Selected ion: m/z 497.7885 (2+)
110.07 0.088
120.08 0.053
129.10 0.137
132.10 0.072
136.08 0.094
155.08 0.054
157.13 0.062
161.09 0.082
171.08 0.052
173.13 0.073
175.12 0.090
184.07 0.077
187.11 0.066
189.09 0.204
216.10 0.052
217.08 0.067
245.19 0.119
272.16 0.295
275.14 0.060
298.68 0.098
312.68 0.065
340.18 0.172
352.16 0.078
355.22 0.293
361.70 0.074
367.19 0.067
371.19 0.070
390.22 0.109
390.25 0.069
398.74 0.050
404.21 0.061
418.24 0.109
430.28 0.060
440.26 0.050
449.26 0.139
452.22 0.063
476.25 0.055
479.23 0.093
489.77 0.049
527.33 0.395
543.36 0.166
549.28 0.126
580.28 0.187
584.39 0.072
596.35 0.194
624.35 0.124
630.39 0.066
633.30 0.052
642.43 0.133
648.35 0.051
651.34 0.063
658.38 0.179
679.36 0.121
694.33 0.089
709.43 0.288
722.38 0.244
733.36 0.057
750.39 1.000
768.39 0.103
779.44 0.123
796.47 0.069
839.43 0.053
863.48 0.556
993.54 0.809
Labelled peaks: 132.10: y1, 245.19: y2, 452.22: b4, 580.28: b5, 679.36: b6, 340.18: b6^2+, 750.39: b7, 863.48: b8, 733.36: b7-NH3, 367.19: b7-NH3^2+, 110.07: immonium H
Putative IDs:
  KEGHQVALL 0.65
  NLHNTVALL 0.35
Different peptides fit this precursor.

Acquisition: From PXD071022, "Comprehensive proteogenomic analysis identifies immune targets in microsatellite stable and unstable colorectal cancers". Origin (species): Homo sapiens. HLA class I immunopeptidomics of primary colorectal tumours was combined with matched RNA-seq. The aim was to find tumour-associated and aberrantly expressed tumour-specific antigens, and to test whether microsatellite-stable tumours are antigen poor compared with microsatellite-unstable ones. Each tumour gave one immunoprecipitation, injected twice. Sample details: material: primary tumor tissue (colon); clinical group: colorectal adenocarcinoma; extract: HLA class I peptides (W6/32 immunoprecipitation). Which protease was used? None; the peptides were measured undigested. Acquisition instrument: Orbitrap Ascend.